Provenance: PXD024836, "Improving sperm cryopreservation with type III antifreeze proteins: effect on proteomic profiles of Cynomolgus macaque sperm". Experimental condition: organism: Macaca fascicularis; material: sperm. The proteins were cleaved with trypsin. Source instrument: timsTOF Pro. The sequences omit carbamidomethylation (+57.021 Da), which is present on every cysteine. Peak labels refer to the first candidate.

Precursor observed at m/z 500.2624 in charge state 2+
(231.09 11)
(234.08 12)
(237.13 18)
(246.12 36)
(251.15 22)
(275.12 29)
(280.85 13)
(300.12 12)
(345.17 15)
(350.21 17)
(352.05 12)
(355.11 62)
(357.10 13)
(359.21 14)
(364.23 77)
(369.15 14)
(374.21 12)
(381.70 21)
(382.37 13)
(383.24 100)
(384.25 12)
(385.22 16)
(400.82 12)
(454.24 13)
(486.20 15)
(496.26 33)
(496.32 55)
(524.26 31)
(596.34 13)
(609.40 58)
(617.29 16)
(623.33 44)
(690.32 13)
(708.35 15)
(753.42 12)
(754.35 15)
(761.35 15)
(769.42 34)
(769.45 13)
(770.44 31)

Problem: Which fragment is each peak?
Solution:
b2: 231.09
internal LLH: 364.23
y3: 383.24
y6 2+: 385.22
b4-H2O: 486.20
y4: 496.32
internal CLLH: 524.26
y5: 609.40
b5: 617.29
b6: 754.35
y6: 769.42

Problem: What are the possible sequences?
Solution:
1. ETCLLHVK [99%]

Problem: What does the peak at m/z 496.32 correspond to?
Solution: The signal at m/z 496.32 corresponds to y4, namely the last 4 residues (LHVK), charge 1+.

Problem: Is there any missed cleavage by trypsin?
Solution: Missed cleavages: none.